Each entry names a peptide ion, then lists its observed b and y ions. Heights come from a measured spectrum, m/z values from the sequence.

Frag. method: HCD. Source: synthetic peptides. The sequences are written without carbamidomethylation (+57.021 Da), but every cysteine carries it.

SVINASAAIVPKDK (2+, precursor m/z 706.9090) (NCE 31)
* 147.113  400 "y1"
* 187.108  3301 "b2"
* 262.140  700 "y2"
* 300.192  1100 "b3"
* 390.235  300 "y3"
* 414.235  700 "b4"
* 464.777  100 "y9²⁺"
* 485.272  1100 "b5"
* 487.287  10000 "y4"
* 500.295  300 "y10²⁺"
* 557.317  900 "y11²⁺"
* 586.356  2200 "y5"
* 613.859  2200 "y12²⁺"
* 643.341  100 "b7"
* 699.440  1200 "y6"
* 714.378  600 "b8"
* 770.477  2100 "y7"
* 827.462  500 "b9"
* 841.514  2100 "y8"
* 926.531  300 "b10"
* 928.546  4199 "y9"
* 999.583  2600 "y10"
* 1113.626  3401 "y11"
* 1226.710  1000 "y12"

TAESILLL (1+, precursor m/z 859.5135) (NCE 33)
* 173.092  7334 "b2"
* 245.186  2333 "y2"
* 302.135  6167 "b3"
* 389.167  10000 "b4"
* 502.251  6333 "b5"
* 615.335  5498 "b6"
* 728.419  2333 "b7"

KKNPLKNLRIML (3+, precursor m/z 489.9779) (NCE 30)
* 129.102  10000 "b2²⁺"
* 132.102  3635 "y1"
* 263.142  454 "y2"
* 355.240  909 "b6²⁺"
* 444.278  909 "y7²⁺"
* 532.328  454 "y4"
* 549.347  909 "y9²⁺"
* 581.377  454 "b5"
* 606.368  1818 "y10²⁺"
* 645.412  909 "y5"
* 670.416  2727 "y11²⁺"
* 759.455  3635 "y6"
* 887.549  1364 "y7"

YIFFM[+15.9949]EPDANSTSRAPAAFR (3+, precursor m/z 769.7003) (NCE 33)
* 175.119  700 "y1"
* 277.155  2800 "b2"
* 424.223  600 "b3"
* 532.286  400 "y10²⁺"
* 561.314  500 "y5"
* 589.307  200 "y11²⁺"
* 624.826  4700 "y12²⁺"
* 632.352  400 "y6"
* 682.339  400 "y13²⁺"
* 730.866  10000 "y14²⁺"
* 795.387  4099 "y15²⁺"
* 868.905  2900 "y16²⁺"
* 942.439  1700 "y17²⁺"
* 1015.973  2400 "y18²⁺"

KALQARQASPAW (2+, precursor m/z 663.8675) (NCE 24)
* 205.097  833 "y1"
* 373.187  5835 "y3"
* 460.219  1666 "y4"
* 526.304  1666 "b10²⁺"
* 561.823  10000 "b11²⁺"
* 867.516  1666 "b8"
* 886.453  833 "y8"
* 954.548  4167 "b9"
* 1127.596  833 "y10"
* 1198.633  833 "y11"

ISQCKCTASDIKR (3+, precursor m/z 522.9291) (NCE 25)
* 175.119  400 "y1"
* 201.123  1500 "b2"
* 208.653  600 "y3²⁺"
* 303.214  300 "y2"
* 309.682  900 "y5²⁺"
* 329.182  200 "b3"
* 345.201  400 "y6²⁺"
* 389.173  200 "b6²⁺"
* 395.725  200 "y7²⁺"
* 416.298  600 "y3"
* 439.697  400 "b7²⁺"
* 475.215  400 "b8²⁺"
* 475.740  300 "y8²⁺"
* 489.213  300 "b4"
* 531.325  800 "y4"
* 539.787  700 "y9²⁺"
* 576.245  400 "b10²⁺"
* 618.357  3201 "y5"
* 619.803  2300 "y10²⁺"
* 683.832  3899 "y11²⁺"
* 689.394  1000 "y6"
* 727.348  10000 "y12²⁺"
* 790.442  400 "y7"
* 878.386  200 "b7"
* 949.423  300 "b8"
* 950.472  100 "y8"
* 1151.482  200 "b10"

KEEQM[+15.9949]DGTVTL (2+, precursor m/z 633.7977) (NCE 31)
* 132.102  1899 "y1"
* 233.150  10000 "y2"
* 387.187  500 "b3"
* 389.158  300 "b6²⁺"
* 417.669  300 "b7²⁺"
* 468.192  900 "b8²⁺"
* 515.246  300 "b4"
* 568.250  2000 "b10²⁺"
* 662.281  500 "b5"
* 777.308  1200 "b6"
* 834.330  800 "b7"
* 935.378  5298 "b8"
* 1034.446  4500 "b9"
* 1135.494  600 "b10"

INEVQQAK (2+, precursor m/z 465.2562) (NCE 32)
* 147.113  1700 "y1"
* 218.150  1500 "y2"
* 228.134  3899 "b2"
* 346.208  2400 "y3"
* 357.177  2200 "b3"
* 474.267  4600 "y4"
* 573.336  3899 "y5"
* 702.378  8101 "y6"
* 712.362  1100 "b6"
* 816.421  10000 "y7"

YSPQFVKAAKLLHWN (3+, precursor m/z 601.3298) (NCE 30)
* 133.061  857 "y1"
* 251.103  3427 "b2"
* 319.140  1571 "y2"
* 456.199  1428 "y3"
* 476.772  143 "y8²⁺"
* 540.819  571 "y9²⁺"
* 569.283  571 "y4"
* 590.353  428 "y10²⁺"
* 663.888  1714 "y11²⁺"
* 682.367  714 "y5"
* 727.917  1428 "y12²⁺"
* 742.425  714 "b13²⁺"
* 776.443  10000 "y13²⁺"
* 810.462  428 "y6"
* 819.959  1857 "y14²⁺"
* 835.464  143 "b14²⁺"
* 881.499  428 "y7"
* 952.536  857 "y8"
* 1080.631  428 "y9"
* 1179.700  143 "y10"
* 1326.768  286 "y11"

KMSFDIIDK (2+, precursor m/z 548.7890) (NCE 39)
* 147.113  5664 "y1"
* 260.143  1132 "b2"
* 262.140  10000 "y2"
* 347.175  566 "b3"
* 375.224  5097 "y3"
* 488.308  2265 "y4"
* 494.243  378 "b4"
* 603.335  1321 "y5"
* 609.270  2454 "b5"
* 722.354  1510 "b6"
* 750.403  755 "y6"
* 837.435  3210 "y7"
* 950.465  378 "b8"
* 968.476  1887 "y8"

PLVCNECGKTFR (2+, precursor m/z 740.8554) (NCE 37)
* 175.119  3501 "y1"
* 211.144  10000 "b2"
* 310.213  1000 "b3"
* 322.187  900 "y2"
* 423.235  1200 "y3"
* 586.253  2500 "y9²⁺"
* 608.352  1400 "y5"
* 768.382  3701 "y6"
* 897.425  2800 "y7"
* 1011.468  2800 "y8"
* 1171.498  7900 "y9"
* 1270.567  5898 "y10"